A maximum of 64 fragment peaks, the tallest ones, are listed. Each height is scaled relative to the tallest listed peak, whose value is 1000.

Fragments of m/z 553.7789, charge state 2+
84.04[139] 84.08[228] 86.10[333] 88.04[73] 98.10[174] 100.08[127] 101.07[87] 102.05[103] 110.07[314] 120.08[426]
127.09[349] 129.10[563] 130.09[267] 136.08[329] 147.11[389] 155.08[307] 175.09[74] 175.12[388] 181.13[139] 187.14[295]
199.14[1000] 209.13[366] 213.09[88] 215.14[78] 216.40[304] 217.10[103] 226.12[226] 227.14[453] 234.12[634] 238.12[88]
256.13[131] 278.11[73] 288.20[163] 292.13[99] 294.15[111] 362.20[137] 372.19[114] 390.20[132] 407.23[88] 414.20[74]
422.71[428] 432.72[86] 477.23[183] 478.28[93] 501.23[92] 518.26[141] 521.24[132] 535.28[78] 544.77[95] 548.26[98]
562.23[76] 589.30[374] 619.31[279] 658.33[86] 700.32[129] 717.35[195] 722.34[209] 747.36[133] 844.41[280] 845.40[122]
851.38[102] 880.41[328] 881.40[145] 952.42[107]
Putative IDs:
#1 [+26.0157]-VTYQAQQDK [0.85]
Mods: an acetaldehyde adduct on the N-terminus; Intensity explained: 44%; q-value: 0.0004; Order taken from the database: V1-T2
Ions assigned: a2 199.14, y1-H2O 129.10, b2 227.14, y1 147.11, b5 589.30, b2-H2O 209.13, imm(Y) 136.08, y7 880.41, y1-NH3 130.09, imm(K-NH3) 84.08, b6 717.35, a1 98.10, b4 518.26, imm(Q-NH3) 84.04, a3 362.20, b3 390.20, b6-NH3 700.32, b7 845.40, b3-H2O 372.19, precursor-H2O^2 544.77, b4-NH3 501.23, imm(Q) 101.07, imm(D) 88.04

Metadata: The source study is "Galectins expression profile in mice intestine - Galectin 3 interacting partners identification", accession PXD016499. The sample originates from Mus musculus. Experimental condition: strain: C57BL/6; material: jejunum enterocytes. For digestion, trypsin was used. The data were collected using HCD fragmentation.